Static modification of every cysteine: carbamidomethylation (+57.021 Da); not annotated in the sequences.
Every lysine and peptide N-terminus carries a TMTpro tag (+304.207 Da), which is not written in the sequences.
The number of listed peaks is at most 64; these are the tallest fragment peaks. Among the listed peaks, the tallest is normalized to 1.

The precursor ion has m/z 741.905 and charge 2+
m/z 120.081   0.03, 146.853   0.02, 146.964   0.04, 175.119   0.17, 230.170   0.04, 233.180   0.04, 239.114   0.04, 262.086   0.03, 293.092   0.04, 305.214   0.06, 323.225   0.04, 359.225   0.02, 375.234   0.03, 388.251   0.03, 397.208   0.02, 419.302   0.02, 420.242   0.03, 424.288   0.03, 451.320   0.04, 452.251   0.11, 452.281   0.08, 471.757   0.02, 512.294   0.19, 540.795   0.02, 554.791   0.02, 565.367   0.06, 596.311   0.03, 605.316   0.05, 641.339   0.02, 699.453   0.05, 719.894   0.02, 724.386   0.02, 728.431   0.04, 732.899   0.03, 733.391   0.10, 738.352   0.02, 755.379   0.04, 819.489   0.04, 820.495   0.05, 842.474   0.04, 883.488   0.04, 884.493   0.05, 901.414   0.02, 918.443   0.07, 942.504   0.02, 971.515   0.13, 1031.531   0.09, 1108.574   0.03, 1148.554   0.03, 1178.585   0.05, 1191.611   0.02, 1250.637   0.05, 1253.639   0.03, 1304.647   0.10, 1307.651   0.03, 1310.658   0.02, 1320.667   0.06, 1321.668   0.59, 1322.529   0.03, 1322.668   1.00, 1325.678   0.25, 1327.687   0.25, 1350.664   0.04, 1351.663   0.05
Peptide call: FLYNEHTVR (99%)
Mods: only the fixed ones
Elemental formula: C62[13C]7H104N16[15N]2O18
Theoretical neutral mass: 1481.7952 Da
Matched intensity: 29%
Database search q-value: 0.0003
Protein: Isoleucine--tRNA ligase, cytoplasmic (Iars1, Q8BU30)
Location: 678-686
Species: Mus musculus
Precursor neutral mass: 1481.795 Da
Residues whose order the peaks leave open: none
Explained peaks: {"175.119": "y1+", "375.234": "y3+", "512.294": "y4+", "641.339": "y5+", "755.379": "y6+", "918.443": "y7+", "1031.531": "y8+", "452.281": "b1+", "565.367": "b2+", "728.431": "b3+", "842.474": "b4+", "971.515": "b5+", "1108.574": "b6+", "554.791": "b6++", "605.316": "b7++", "738.352": "y6-NH3+", "901.414": "y7-NH3+", "1191.611": "b7-H2O+", "596.311": "b7-H2O++", "424.288": "a1+", "732.899": "precursor-H2O++", "733.391": "precursor-NH3++", "120.081": "F immonium", "305.214": "tag ion"}

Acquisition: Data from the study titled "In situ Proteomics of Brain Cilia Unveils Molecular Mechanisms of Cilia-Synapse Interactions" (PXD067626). The sample comes from Mus musculus. Sample details: extract: streptavidin-enriched biotinylated proteins; fraction: fraction 7. Enzyme: trypsin. Peptide fragmentation: HCD.